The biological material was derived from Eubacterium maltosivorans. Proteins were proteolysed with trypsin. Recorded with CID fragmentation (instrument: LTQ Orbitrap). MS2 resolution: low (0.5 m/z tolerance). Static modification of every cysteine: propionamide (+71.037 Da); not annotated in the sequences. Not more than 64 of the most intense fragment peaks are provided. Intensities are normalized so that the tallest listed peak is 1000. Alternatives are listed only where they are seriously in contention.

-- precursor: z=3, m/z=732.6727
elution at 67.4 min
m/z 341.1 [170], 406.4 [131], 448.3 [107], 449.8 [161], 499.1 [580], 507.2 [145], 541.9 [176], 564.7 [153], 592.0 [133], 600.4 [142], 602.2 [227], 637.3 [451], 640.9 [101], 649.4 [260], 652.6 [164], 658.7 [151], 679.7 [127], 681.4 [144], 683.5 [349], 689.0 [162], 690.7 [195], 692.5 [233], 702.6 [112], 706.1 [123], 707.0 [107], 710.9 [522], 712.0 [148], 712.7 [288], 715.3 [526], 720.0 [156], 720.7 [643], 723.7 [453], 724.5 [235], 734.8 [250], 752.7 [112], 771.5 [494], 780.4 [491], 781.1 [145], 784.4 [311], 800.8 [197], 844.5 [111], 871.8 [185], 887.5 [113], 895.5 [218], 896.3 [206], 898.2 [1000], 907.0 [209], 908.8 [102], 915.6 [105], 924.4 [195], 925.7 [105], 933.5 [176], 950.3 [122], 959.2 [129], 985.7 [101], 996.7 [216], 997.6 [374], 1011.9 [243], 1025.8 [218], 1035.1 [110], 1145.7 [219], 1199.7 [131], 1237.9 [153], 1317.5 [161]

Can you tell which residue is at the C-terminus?
Arginine, symbol R.

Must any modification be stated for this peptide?
Nope.

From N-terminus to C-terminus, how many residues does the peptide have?
Number of residues: 20.

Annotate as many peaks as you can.
m/z 771.5: b14-H2O²⁺
m/z 780.4: b14²⁺
m/z 637.3: y6
m/z 997.6: b9
m/z 784.4: y7
m/z 924.4: b17²⁺
m/z 449.8: b8²⁺ or y8²⁺
m/z 564.7: y10²⁺
m/z 507.2: y9²⁺
m/z 600.4: y11²⁺
m/z 915.6: b17-H2O²⁺
m/z 640.9: b12-H2O²⁺ or y12-H2O²⁺

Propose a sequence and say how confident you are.
RVEDGDIIVADDNFGCGSSR
Reliability: 99%

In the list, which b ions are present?
b9, b14 and b17.

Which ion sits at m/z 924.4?
At m/z 924.4 the ion is b17²⁺, which denotes the first 17 residues (RVEDGDIIVADDNFGCG), charge 2+.